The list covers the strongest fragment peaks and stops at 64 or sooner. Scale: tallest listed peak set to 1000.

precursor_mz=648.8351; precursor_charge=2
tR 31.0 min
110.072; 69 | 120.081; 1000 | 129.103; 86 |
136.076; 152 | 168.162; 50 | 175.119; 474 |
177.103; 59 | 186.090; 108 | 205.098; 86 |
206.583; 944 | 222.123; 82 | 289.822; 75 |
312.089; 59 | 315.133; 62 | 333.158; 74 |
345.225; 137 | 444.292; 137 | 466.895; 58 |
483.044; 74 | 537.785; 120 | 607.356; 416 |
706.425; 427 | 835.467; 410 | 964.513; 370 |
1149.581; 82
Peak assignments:
ion	m/z
y1 +R	175.119
y3 +AV	345.225
y4 +V	444.292
y5 +Y	607.356
y6 +V	706.425
y7 +E	835.467
y8 +E	964.513
y10 +GQ	1149.581
b2 +FG	205.098
b3 +Q	333.158
y9-H2O²⁺	537.785
a2	177.103
internal GQE	315.133
imm(F)	120.081
imm(Y)	136.076
Shortlist:
#1 FGQEEVYVAVR, confident
PTMs: none
Chemical formula: C59H89N15O18
Calculated monoisotopic mass: 1295.6510 Da
Error: +3.6 ppm
Share of listed intensity explained: 71%
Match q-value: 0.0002
Protein: Phosphoenolpyruvate synthase (ppsA, P42850)
Location: 143-153
Protein's organism: Pyrococcus furiosus
Precursor neutral mass: 1295.656 Da
Order taken from the database: A9-V10

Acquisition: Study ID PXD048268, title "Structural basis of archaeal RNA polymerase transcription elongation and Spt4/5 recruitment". The material is from Pyrococcus furiosus. Recorded for this sample: material: His-tag affinity eluate from cell lysate; genotype: His-tagged rpoD (RNA polymerase subunit D); treatment: pulldown bait: His-tagged RNA polymerase; time: 12 hours growth; medium: half-strength SME with yeast extract, peptone, pyruvate; setting: 95 °C, anaerobic. Proteins were cut into peptides with trypsin. Data acquired on Q Exactive HF.